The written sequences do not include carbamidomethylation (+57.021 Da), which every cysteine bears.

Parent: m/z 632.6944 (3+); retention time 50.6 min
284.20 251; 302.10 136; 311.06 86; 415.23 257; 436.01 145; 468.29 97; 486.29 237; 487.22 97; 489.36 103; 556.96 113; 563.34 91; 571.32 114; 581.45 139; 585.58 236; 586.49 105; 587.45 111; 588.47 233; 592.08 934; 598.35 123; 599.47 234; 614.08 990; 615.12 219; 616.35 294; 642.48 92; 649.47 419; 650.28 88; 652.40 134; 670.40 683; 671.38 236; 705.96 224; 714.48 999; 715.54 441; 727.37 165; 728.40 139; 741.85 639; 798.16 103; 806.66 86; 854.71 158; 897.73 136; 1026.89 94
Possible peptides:
1) STLLAIAGGLERPTGGQVR 99%
Modified residues: none; Precursor error: +1.3 ppm; Intensity explained: 81%; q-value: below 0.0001; Protein: ABC transporter ATP-binding protein (H641_04042, U1GJV5)
Ions assigned:
284.20 251 [b(3)-18]; 302.10 136 [b(3)]; 311.06 86 [unknown]; 415.23 257 [b(4)]; 436.01 145 [y(8)^2+]; 468.29 97 [b(5)-18]; 486.29 237 [b(5)]; 487.22 97 [b(5) iso1]; 489.36 103 [unknown]; 556.96 113 [y(10)^2+]; 563.34 91 [unknown]; 571.32 114 [unknown]; 581.45 139 [b(6)-18]; 585.58 236 [y(11)^2+]; 586.49 105 [unknown]; 587.45 111 [unknown]; 588.47 233 [unknown]; 592.08 934 [b(12)^2+]; 598.35 123 [unknown]; 599.47 234 [b(6)]; 614.08 990 [y(12)^2+]; 615.12 219 [unknown]; 616.35 294 [unknown]; 642.48 92 [unknown]; 649.47 419 [y(13)^2+]; 650.28 88 [unknown]; 652.40 134 [b(7)-18]; 670.40 683 [b(7)]; 671.38 236 [b(7) iso1]; 705.96 224 [y(14)^2+]; 714.48 999 [y(7)]; 715.54 441 [y(7) iso1]; 727.37 165 [b(8)]; 728.40 139 [unknown]; 741.85 639 [y(15)^2+]; 798.16 103 [y(16)^2+]; 806.66 86 [unknown]; 854.71 158 [y(17)^2+]; 897.73 136 [b(10)]; 1026.89 94 [unknown]

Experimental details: Derived from Cutibacterium granulosum DSM 20700. The sample was digested using trypsin. Recorded with CID fragmentation (instrument: Orbitrap Fusion Lumos). Fragment masses are of low resolution, good to about 0.5 m/z.